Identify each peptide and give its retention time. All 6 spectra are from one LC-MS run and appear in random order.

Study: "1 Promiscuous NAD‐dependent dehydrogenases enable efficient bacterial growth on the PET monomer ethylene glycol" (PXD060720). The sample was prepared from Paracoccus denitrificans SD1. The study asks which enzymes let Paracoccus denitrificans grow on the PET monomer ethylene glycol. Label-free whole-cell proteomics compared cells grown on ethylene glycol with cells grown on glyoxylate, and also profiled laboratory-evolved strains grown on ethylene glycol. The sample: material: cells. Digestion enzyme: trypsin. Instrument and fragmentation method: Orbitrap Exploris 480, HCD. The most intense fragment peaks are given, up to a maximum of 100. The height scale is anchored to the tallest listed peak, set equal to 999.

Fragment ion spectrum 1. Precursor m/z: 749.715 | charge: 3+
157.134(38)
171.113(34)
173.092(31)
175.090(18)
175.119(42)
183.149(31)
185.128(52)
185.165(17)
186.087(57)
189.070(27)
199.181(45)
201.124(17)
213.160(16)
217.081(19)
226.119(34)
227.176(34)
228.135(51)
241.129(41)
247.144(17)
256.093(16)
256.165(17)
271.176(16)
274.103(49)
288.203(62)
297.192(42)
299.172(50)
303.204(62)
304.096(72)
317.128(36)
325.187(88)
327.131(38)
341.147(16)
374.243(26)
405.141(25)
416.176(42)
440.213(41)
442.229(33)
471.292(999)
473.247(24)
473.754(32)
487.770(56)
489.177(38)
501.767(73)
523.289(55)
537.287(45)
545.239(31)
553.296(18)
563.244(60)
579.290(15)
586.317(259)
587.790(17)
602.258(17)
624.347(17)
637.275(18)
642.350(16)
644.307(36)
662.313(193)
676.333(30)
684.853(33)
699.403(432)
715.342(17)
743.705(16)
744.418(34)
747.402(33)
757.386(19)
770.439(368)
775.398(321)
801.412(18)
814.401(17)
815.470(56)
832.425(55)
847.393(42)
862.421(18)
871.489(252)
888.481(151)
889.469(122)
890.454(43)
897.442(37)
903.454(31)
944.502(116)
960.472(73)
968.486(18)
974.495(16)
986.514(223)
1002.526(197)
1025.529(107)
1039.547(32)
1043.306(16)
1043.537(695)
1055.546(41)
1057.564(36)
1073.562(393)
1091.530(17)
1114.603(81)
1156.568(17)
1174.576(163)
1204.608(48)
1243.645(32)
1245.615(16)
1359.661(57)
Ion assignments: {"303.204": "y3", "374.243": "y4", "471.292": "y5", "586.317": "y6", "699.403": "y7", "770.439": "y8", "871.489": "y9", "986.514": "y10", "1043.537": "y11", "1174.576": "y12", "587.790": "y12++", "1245.615": "y13", "1359.661": "y15", "416.176": "b4", "563.244": "b5", "662.313": "b6", "775.398": "b7", "888.481": "b8", "1002.526": "b10", "501.767": "b10++", "1073.562": "b11", "537.287": "b11++", "1204.608": "b12", "1025.529": "y11-H2O", "1156.568": "y12-H2O", "545.239": "b5-H2O", "644.307": "b6-H2O", "757.386": "b7-H2O", "1055.546": "b11-H2O", "747.402": "a7", "743.705": "precursor-H2O+++", "157.134": "internal-AL-CO", "171.113": "internal-LG", "173.092": "internal-TA", "185.128": "internal-AL", "185.165": "internal-VI-CO", "186.087": "internal-GGA", "189.070": "internal-MG", "199.181": "internal-IL-CO", "213.160": "internal-VI", "217.081": "internal-DT", "226.119": "internal-PAG", "227.176": "internal-IL", "228.135": "internal-LGG", "247.144": "internal-FV", "256.093": "internal-GDT-H2O", "274.103": "internal-GDT", "299.172": "internal-LGGA", "304.096": "internal-MGD", "317.128": "internal-GGAM", "325.187": "internal-PAGV", "341.147": "internal-DPAG", "405.141": "internal-MGDT"}
Possible sequences:
1. GN(+0.98)DKFVILGGAMGDTALDPAGVK (very likely)
tR = 82.1 min

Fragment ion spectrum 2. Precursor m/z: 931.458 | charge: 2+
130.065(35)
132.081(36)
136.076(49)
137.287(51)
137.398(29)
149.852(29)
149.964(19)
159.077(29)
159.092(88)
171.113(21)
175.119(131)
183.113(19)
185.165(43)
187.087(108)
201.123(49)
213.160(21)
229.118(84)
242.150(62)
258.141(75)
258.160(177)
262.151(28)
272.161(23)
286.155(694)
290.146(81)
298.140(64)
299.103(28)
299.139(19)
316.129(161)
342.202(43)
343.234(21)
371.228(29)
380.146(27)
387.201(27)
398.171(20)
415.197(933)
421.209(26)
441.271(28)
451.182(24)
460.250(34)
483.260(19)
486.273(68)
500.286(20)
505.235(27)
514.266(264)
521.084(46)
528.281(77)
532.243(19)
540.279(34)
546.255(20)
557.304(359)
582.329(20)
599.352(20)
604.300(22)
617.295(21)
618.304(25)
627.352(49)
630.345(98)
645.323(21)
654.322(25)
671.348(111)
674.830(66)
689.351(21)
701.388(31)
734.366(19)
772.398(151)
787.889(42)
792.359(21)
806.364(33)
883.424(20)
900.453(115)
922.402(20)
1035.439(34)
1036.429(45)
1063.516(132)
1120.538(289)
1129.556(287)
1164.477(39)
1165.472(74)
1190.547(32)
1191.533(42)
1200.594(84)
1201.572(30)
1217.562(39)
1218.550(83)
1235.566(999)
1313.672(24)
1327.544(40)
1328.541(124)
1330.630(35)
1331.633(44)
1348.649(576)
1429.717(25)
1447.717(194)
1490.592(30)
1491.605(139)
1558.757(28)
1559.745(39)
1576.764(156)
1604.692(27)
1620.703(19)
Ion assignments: {"175.119": "y1", "290.146": "y2", "460.250": "y4", "557.304": "y5", "671.348": "y6", "772.398": "y7", "900.453": "y8", "1063.516": "y9", "1120.538": "y10", "1235.566": "y11", "1348.649": "y12", "674.830": "y12++", "1447.717": "y13", "1576.764": "y14", "286.155": "b2", "415.197": "b3", "514.266": "b4", "627.352": "b5", "540.279": "y5-NH3", "654.322": "y6-NH3", "883.424": "y8-NH3", "1217.562": "y11-H2O", "1218.550": "y11-NH3", "1330.630": "y12-H2O", "1331.633": "y12-NH3", "1429.717": "y13-H2O", "1558.757": "y14-H2O", "1559.745": "y14-NH3", "258.160": "a2", "387.201": "a3", "486.273": "a4", "599.352": "a5", "171.113": "internal-GI", "185.165": "internal-VI-CO", "201.123": "internal-EV-CO", "213.160": "internal-VI", "229.118": "internal-EV", "316.129": "internal-WE", "342.202": "internal-EVI", "528.281": "internal-WEVI", "136.076": "imm Y", "159.092": "imm W"}
Possible sequences:
1. VWEVIN(+0.98)GYQTNPGIDR (near certain)
tR = 61.7 min

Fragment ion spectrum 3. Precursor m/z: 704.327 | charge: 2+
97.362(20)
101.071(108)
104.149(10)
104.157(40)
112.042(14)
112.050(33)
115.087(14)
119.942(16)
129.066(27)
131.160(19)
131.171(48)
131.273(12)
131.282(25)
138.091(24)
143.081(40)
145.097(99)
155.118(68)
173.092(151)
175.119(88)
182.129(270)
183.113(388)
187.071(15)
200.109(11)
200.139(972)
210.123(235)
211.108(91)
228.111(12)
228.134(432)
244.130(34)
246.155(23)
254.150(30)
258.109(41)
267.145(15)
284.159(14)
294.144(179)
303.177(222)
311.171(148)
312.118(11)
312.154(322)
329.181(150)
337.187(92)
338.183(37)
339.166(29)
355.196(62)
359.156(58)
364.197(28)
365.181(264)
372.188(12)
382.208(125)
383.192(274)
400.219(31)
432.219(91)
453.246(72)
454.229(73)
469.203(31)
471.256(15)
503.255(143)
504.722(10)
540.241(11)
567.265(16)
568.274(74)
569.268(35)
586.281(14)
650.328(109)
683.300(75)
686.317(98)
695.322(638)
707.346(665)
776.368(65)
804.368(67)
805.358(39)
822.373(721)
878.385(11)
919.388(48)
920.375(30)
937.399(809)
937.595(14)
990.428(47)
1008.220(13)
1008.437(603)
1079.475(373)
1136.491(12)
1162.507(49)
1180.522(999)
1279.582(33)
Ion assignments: {"175.119": "y1", "246.155": "y2", "303.177": "y3", "432.219": "y4", "503.255": "y5", "650.328": "y6", "707.346": "y7", "822.373": "y8", "937.399": "y9", "469.203": "y9++", "1008.437": "y10", "504.722": "y10++", "1079.475": "y11", "540.241": "y11++", "1180.522": "y12", "1279.582": "y13", "228.134": "b2", "329.181": "b3", "400.219": "b4", "471.256": "b5", "586.281": "b6", "1162.507": "b12", "804.368": "y8-H2O", "919.388": "y9-H2O", "920.375": "y9-NH3", "990.428": "y10-H2O", "210.123": "b2-H2O", "211.108": "b2-NH3", "311.171": "b3-H2O", "312.154": "b3-NH3", "382.208": "b4-H2O", "383.192": "b4-NH3", "453.246": "b5-H2O", "454.229": "b5-NH3", "568.274": "b6-H2O", "683.300": "b7-H2O", "101.071": "a1", "200.139": "a2", "695.322": "precursor-H2O++", "115.087": "internal-AA-CO", "129.066": "internal-GA", "143.081": "internal-AA", "145.097": "internal-TA-CO", "173.092": "internal-TA", "187.071": "internal-AD", "244.130": "internal-TAA", "258.109": "internal-AAD", "359.156": "internal-TAAD"}
Possible sequences:
1. QVTAADN(+0.98)GFAEGAR (near certain)
tR = 24.3 min

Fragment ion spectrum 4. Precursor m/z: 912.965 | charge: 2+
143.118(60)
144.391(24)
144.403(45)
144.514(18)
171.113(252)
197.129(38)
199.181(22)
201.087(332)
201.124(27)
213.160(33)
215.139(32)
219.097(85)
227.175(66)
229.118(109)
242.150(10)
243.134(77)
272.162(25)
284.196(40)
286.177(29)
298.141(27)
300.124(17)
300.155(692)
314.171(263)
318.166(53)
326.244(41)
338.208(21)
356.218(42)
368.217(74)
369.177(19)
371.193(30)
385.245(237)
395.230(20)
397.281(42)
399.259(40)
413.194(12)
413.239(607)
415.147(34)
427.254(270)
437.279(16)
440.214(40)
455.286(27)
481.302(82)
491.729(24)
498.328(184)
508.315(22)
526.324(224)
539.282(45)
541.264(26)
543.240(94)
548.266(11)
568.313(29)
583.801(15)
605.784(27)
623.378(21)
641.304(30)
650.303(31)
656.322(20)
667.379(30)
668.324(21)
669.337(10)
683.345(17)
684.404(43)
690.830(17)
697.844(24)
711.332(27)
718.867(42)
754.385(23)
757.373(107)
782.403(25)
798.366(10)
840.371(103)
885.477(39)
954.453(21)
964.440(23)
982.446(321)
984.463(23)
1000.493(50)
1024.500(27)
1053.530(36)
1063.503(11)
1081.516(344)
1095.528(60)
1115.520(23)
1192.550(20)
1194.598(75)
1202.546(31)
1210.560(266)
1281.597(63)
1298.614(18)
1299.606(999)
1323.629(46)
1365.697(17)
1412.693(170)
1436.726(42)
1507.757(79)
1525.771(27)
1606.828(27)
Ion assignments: {"219.097": "y2", "318.166": "y3", "757.373": "y8", "1000.493": "y10", "1115.520": "y11", "1202.546": "y12", "1299.606": "y13", "650.303": "y13++", "1412.693": "y14", "1525.771": "y15", "171.113": "b2", "300.155": "b3", "413.239": "b4", "526.324": "b5", "623.378": "b6", "1365.697": "b13", "683.345": "b13++", "1436.726": "b14", "718.867": "b14++", "1507.757": "b15", "754.385": "b15++", "1606.828": "b16", "201.087": "y2-H2O", "371.193": "y4-H2O", "1281.597": "y13-H2O", "641.304": "y13-H2O++", "697.844": "y14-H2O++", "395.230": "b4-H2O", "508.315": "b5-H2O", "143.118": "a2", "272.162": "a3", "385.245": "a4", "498.328": "a5", "199.181": "internal-IL-CO", "201.124": "internal-VE-CO", "215.139": "internal-EI-CO", "227.175": "internal-IL", "229.118": "internal-VE", "242.150": "internal-AAV", "243.134": "internal-EI", "298.141": "internal-PAE", "314.171": "internal-AEI", "338.208": "internal-EIL-H2O", "356.218": "internal-EIL", "369.177": "internal-PAEA", "415.147": "internal-PSN(+0.98)D", "427.254": "internal-AEIL", "440.214": "internal-PAEAA", "539.282": "internal-PAEAAV", "543.240": "internal-PSN(+0.98)DK"}
Possible sequences:
1. VAEILPSN(+0.98)DKPAEAAVEA (near certain)
tR = 51.0 min

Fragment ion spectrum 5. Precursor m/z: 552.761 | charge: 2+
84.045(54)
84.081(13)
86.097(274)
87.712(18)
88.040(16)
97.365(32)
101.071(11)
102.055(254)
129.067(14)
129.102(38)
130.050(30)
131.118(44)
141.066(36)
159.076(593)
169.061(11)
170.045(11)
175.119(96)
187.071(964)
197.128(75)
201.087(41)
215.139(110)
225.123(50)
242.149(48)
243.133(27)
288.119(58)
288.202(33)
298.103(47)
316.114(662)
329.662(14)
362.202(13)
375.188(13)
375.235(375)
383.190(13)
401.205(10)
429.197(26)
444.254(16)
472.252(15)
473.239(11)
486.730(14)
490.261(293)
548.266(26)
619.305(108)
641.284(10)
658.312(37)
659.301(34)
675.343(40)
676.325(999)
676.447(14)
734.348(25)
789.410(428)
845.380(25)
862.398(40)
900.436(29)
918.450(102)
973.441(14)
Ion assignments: {"175.119": "y1", "288.202": "y2", "375.235": "y3", "490.261": "y4", "619.305": "y5", "676.325": "y6", "789.410": "y7", "918.450": "y8", "187.071": "b2", "316.114": "b3", "429.197": "b4", "472.252": "y4-H2O", "473.239": "y4-NH3", "658.312": "y6-H2O", "659.301": "y6-NH3", "329.662": "y6-H2O++", "900.436": "y8-H2O", "486.730": "y9-NH3++", "169.061": "b2-H2O", "298.103": "b3-H2O", "88.040": "a1", "159.076": "a2", "288.119": "a3", "401.205": "a4", "201.087": "internal-AE", "215.139": "internal-EI-CO", "225.123": "internal-EI-H2O", "243.133": "internal-EI", "84.045": "imm E-H2O", "86.097": "imm L/I", "102.055": "imm E"}
Possible sequences:
1. DAEIGEN(+0.98)SIR (near certain)
tR = 23.6 min

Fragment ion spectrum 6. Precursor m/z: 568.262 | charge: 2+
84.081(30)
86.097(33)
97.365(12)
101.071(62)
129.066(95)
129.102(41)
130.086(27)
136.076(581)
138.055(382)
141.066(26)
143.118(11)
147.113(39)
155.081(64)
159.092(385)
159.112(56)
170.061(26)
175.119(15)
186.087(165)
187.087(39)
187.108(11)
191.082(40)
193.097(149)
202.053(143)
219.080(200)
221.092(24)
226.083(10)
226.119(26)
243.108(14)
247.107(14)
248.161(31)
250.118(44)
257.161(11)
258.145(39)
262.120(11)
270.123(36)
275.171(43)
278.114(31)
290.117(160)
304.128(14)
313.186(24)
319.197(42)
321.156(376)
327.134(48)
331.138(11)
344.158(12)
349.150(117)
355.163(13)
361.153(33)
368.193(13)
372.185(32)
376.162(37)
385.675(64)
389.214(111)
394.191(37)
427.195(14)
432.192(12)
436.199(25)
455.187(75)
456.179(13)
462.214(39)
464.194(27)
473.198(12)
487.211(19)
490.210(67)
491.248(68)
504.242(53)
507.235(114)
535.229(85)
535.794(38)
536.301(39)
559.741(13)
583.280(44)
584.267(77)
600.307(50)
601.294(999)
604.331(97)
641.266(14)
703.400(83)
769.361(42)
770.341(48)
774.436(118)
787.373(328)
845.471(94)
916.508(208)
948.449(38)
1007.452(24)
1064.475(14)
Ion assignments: {"147.113": "y1", "275.171": "y2", "389.214": "y3", "504.242": "y4", "601.294": "y5", "787.373": "y6", "394.191": "y6++", "1007.452": "y8", "1064.475": "y9", "129.066": "b2", "186.087": "b3", "349.150": "b4", "535.229": "b5", "129.102": "y1-H2O", "130.086": "y1-NH3", "257.161": "y2-H2O", "258.145": "y2-NH3", "372.185": "y3-NH3", "487.211": "y4-NH3", "584.267": "y5-NH3", "770.341": "y6-NH3", "385.675": "y6-NH3++", "331.138": "b4-H2O", "101.071": "a2", "321.156": "a4", "507.235": "a5", "559.741": "precursor-NH3++", "193.097": "internal-GY-CO", "221.092": "internal-GY", "243.108": "internal-NQ", "278.114": "internal-GGY", "455.187": "internal-PN(+0.98)NQ", "464.194": "internal-GGYW", "84.081": "imm K-NH3", "136.076": "imm Y", "159.092": "imm W"}
Possible sequences:
1. AGGYWPN(+0.98)NQK (very likely)
tR = 27.9 min